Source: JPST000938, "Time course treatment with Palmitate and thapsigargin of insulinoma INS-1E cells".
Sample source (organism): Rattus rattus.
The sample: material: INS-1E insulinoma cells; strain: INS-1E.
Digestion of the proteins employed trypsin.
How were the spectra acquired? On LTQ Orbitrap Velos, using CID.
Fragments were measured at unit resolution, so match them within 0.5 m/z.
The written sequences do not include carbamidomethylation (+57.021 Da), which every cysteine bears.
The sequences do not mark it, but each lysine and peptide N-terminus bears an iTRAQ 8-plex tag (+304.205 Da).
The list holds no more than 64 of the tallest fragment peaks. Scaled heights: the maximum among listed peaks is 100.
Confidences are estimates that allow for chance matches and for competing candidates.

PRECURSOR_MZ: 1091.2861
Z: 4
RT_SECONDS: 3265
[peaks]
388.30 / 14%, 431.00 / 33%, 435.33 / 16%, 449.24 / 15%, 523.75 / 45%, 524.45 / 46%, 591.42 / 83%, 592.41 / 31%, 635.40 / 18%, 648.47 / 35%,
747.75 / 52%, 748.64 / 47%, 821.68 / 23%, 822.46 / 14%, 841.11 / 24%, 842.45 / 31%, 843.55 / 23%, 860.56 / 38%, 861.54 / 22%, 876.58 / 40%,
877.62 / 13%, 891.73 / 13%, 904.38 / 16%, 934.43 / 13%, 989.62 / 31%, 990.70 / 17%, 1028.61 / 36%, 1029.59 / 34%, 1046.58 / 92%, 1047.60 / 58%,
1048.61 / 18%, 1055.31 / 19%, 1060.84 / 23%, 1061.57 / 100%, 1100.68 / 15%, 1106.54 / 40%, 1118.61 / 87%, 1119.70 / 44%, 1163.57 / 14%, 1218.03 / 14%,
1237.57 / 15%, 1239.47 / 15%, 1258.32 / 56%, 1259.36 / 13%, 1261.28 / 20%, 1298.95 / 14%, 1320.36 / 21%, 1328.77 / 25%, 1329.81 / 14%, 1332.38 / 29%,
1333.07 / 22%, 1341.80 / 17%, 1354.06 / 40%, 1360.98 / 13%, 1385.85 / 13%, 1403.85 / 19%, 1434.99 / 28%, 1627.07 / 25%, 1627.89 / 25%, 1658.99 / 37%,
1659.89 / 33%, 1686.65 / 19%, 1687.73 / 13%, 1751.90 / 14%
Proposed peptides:
1. TLEVEIEPGVRDGM(+15.99)EYPFIGEGEPHVDGEPGDLRFR - fairly confident, 90%
Mods: oxidation on M14; Calculated monoisotopic mass: 4361.1217 Da; Precursor error: -1.5 ppm; Intensity explained: 47%; Bond coverage: 9 of 35; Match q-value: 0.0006
Interpreted peaks: y7++ at 431.00, y4 at 591.42, y4 isotope at 592.41, b3 at 648.47, y15++ at 841.11, y7 at 860.56, y7 isotope at 861.54, b5 at 876.58, b5 isotope at 877.62, y8 or b6 at 989.62, y9-H2O at 1028.61, y9 at 1046.58, y9 isotope at 1047.60, y19-H2O++ at 1055.31, b7-H2O at 1100.68, b27+++ at 1106.54, b7 or b17++ at 1118.61, b32+++ at 1258.32, y23++ at 1332.38, b21++ at 1341.80, y24++ at 1360.98, b23++ at 1434.99, b27++ at 1658.99, b29++ at 1751.90